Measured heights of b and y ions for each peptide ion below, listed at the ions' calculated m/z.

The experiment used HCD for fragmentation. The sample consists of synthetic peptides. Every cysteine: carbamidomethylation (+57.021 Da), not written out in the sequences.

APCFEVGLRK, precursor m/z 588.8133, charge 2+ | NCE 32
147.11 : 277 = y1;
169.10 : 1395 = b2;
303.21 : 399 = y2;
329.13 : 1699 = b3;
416.30 : 163 = y3;
424.75 : 122 = y7^2;
473.32 : 2269 = y4;
476.20 : 333 = b4;
504.77 : 2046 = y8^2;
515.76 : 328 = b9^2;
553.29 : 10000 = y9^2;
572.39 : 2450 = y5;
605.24 : 409 = b5;
701.43 : 2651 = y6;
704.31 : 196 = b6;
761.33 : 57 = b7;
848.50 : 4092 = y7;
1008.53 : 4556 = y8;
1030.51 : 97 = b9;
1105.58 : 180 = y9

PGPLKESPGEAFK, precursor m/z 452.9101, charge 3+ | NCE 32
147.11 : 6724 = y1;
155.08 : 9268 = b2;
252.13 : 2291 = b3;
294.18 : 3574 = y2;
311.68 : 1630 = b6^2;
324.67 : 8730 = y6^2;
355.20 : 1278 = b7^2;
365.22 : 6392 = y3;
368.19 : 1054 = y7^2;
403.72 : 555 = b8^2;
493.31 : 1006 = b5;
494.26 : 715 = y4;
496.76 : 3669 = y9^2;
532.27 : 838 = b11^2;
551.28 : 5425 = y5;
553.30 : 1357 = y10^2;
601.82 : 5195 = y11^2;
630.34 : 8711 = y12^2;
648.34 : 10000 = y6;
709.39 : 1500 = b7;
735.37 : 5244 = y7;
864.41 : 4585 = y8;
992.50 : 2937 = y9;
1063.54 : 906 = b11;
1105.59 : 623 = y10

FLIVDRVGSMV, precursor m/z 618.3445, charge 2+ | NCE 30
118.09 : 635 = y1;
249.13 : 850 = y2;
261.16 : 7476 = b2;
374.24 : 1342 = b3;
473.31 : 143 = b4;
488.27 : 101 = y9^2;
494.28 : 117 = b9^2;
648.35 : 990 = y6;
744.44 : 572 = b6;
763.38 : 3479 = y7;
843.51 : 321 = b7;
862.45 : 8398 = y8;
900.53 : 243 = b8;
975.53 : 10000 = y9;
987.56 : 1031 = b9;
1088.61 : 743 = y10;
1118.60 : 481 = b10

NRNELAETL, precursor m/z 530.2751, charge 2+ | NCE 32
132.10 : 3159 = y1;
233.15 : 5029 = y2;
271.15 : 332 = b2;
314.16 : 850 = b5^2;
349.68 : 258 = b6^2;
385.19 : 391 = b3;
433.23 : 527 = y4;
464.73 : 564 = b8^2;
514.24 : 3547 = b4;
627.32 : 4731 = b5;
698.36 : 6582 = b6;
827.40 : 10000 = b7;
928.45 : 1531 = b8

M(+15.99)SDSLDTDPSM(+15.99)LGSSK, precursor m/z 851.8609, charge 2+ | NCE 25
147.11 : 333 = y1;
234.14 : 835 = y2;
235.07 : 2927 = b2;
321.18 : 729 = y3;
350.10 : 2683 = b3;
378.20 : 2725 = y4;
411.70 : 29 = y8^2;
437.13 : 2742 = b4;
469.22 : 36 = y9^2;
491.28 : 1548 = y5;
519.74 : 27 = y10^2;
550.22 : 1802 = b5;
577.26 : 44 = y11^2;
633.80 : 130 = y12^2;
638.32 : 452 = y6;
665.24 : 2576 = b6;
677.31 : 87 = y13^2;
725.35 : 402 = y7;
734.83 : 133 = y14^2;
766.29 : 1058 = b7;
778.34 : 97 = y15^2;
822.40 : 10000 = y8;
881.32 : 3171 = b8;
937.43 : 3196 = y9;
978.37 : 70 = b9;
1038.48 : 3528 = y10;
1065.40 : 106 = b10;
1153.50 : 6304 = y11;
1212.44 : 298 = b11;
1266.59 : 1619 = y12;
1325.52 : 430 = b12;
1353.62 : 1580 = y13;
1382.55 : 132 = b13;
1468.65 : 953 = y14;
1555.68 : 231 = y15

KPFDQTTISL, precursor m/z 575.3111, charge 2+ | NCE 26
132.10 : 2251 = y1;
219.13 : 9585 = y2;
226.15 : 310 = b2;
332.22 : 489 = y3;
373.22 : 143 = b3;
409.71 : 394 = b7^2;
433.27 : 83 = y4;
466.25 : 129 = b8^2;
488.25 : 245 = b4;
509.76 : 1556 = b9^2;
616.31 : 286 = b5;
717.36 : 715 = b6;
818.40 : 4529 = b7;
931.49 : 10000 = b8;
1018.52 : 2372 = b9

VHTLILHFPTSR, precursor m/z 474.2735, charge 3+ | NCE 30
175.12 : 854 = y1;
230.63 : 856 = y4^2;
237.13 : 3752 = b2;
262.15 : 120 = y2;
304.16 : 286 = y5^2;
338.18 : 616 = b3;
363.20 : 464 = y3;
372.69 : 1471 = y6^2;
407.75 : 1193 = b7^2;
429.24 : 696 = y7^2;
451.27 : 472 = b4;
460.25 : 10000 = y4;
485.78 : 703 = y8^2;
542.32 : 402 = y9^2;
564.35 : 1193 = b5;
592.84 : 2069 = y10^2;
607.32 : 4421 = y5;
677.43 : 1703 = b6;
744.38 : 2012 = y6;
814.49 : 135 = b7;
857.46 : 910 = y7;
970.55 : 612 = y8

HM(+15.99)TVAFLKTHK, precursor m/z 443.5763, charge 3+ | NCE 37
147.11 : 6353 = y1;
243.11 : 920 = b4^2;
257.16 : 368 = y4^2;
284.17 : 8496 = y2;
285.10 : 6519 = b2;
313.70 : 853 = y5^2;
385.22 : 10000 = y3;
386.15 : 5264 = b3;
387.24 : 707 = y6^2;
422.76 : 568 = y7^2;
472.29 : 1060 = y8^2;
485.22 : 4880 = b4;
513.31 : 6616 = y4;
556.25 : 8340 = b5;
626.40 : 4163 = y5;
703.32 : 2393 = b6;
773.47 : 1980 = y6;
844.50 : 1923 = y7

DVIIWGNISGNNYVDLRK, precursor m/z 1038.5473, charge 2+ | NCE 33
147.11 : 217 = y1;
215.10 : 5439 = b2;
303.21 : 519 = y2;
328.19 : 10000 = b3;
416.30 : 5337 = y3;
441.27 : 2488 = b4;
531.32 : 1021 = y4;
627.35 : 929 = b5;
630.39 : 485 = y5;
684.37 : 506 = b6;
696.87 : 209 = y12^2;
725.38 : 775 = y13^2;
793.46 : 454 = y6;
798.41 : 237 = b7;
818.42 : 1921 = y14^2;
874.96 : 793 = y15^2;
907.50 : 435 = y7;
911.50 : 400 = b8;
931.50 : 327 = y16^2;
998.53 : 115 = b9;
1021.54 : 432 = y8;
1078.56 : 1787 = y9;
1165.60 : 5171 = y10;
1278.68 : 1361 = y11;
1392.72 : 1498 = y12;
1449.74 : 5771 = y13;
1635.82 : 4421 = y14;
1748.91 : 966 = y15

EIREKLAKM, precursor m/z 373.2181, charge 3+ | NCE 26
150.06 : 2776 = y1;
231.64 : 1053 = y4^2;
243.13 : 122 = b2;
278.15 : 1077 = y2;
295.69 : 323 = y5^2;
349.19 : 2842 = y3;
385.23 : 638 = b6^2;
399.24 : 228 = b3;
420.75 : 465 = b7^2;
438.26 : 1910 = y7^2;
462.27 : 2363 = y4;
484.80 : 10000 = b8^2;
494.80 : 1737 = y8^2;
528.28 : 585 = b4;
590.37 : 164 = y5;
656.37 : 1311 = b5;
769.46 : 535 = b6;
840.49 : 1205 = b7

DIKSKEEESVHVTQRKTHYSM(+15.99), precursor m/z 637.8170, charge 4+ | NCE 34
166.05 : 4333 = y1;
229.12 : 864 = b2;
253.09 : 3535 = y2;
357.21 : 295 = b3;
416.15 : 1041 = y3;
444.25 : 381 = b4;
468.57 : 1862 = y11^3;
480.24 : 348 = b8^2;
501.59 : 588 = y12^3;
523.75 : 449 = b9^2;
530.60 : 1068 = y13^3;
553.21 : 486 = y4;
573.29 : 534 = b10^2;
573.61 : 662 = y14^3;
584.28 : 1516 = y9^2;
589.64 : 536 = b15^3;
616.63 : 859 = y15^3;
633.82 : 10000 = y10^2;
641.82 : 963 = b11^2;
691.35 : 486 = b12^2;
702.34 : 6284 = y17^3;
702.35 : 6284 = y11^2;
711.71 : 1332 = b18^3;
731.35 : 6450 = y18^3;
751.88 : 790 = y12^2;
766.06 : 2445 = b19^3;
774.05 : 5928 = y19^3;
795.07 : 1636 = b20^3;
795.40 : 4082 = y13^2;
859.92 : 703 = y14^2;
924.44 : 831 = y15^2;
988.96 : 1377 = y16^2;
1096.52 : 582 = y18^2;
1167.56 : 388 = y9

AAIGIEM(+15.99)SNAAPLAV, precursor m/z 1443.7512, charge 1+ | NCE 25
399.26 : 1340 = y4;
702.35 : 745 = b7;
789.38 : 470 = b8;
903.42 : 1178 = b9;
974.46 : 5654 = b10;
1045.50 : 10000 = b11;
1255.64 : 1228 = b13;
1301.68 : 359 = y13;
1326.67 : 994 = b14

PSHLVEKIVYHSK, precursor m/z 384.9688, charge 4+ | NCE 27
147.11 : 4746 = y1;
185.09 : 2217 = b2;
186.11 : 603 = y3^2;
218.12 : 1003 = b4^2;
234.14 : 3621 = y2;
267.66 : 1389 = b5^2;
317.17 : 1598 = y5^2;
322.15 : 3833 = b3;
335.20 : 748 = b9^3;
371.20 : 4016 = y3;
373.71 : 1271 = y6^2;
396.22 : 2007 = b7^2;
435.24 : 5513 = b4;
435.24 : 5513 = b11^3;
437.76 : 2866 = y7^2;
451.59 : 2340 = y11^3;
464.25 : 2161 = b12^3;
480.61 : 10000 = y12^3;
502.28 : 2998 = y8^2;
534.27 : 6460 = y4;
551.82 : 1361 = y9^2;
608.36 : 2463 = y10^2;
633.34 : 7930 = y5;
663.35 : 1403 = b6;
746.42 : 2981 = y6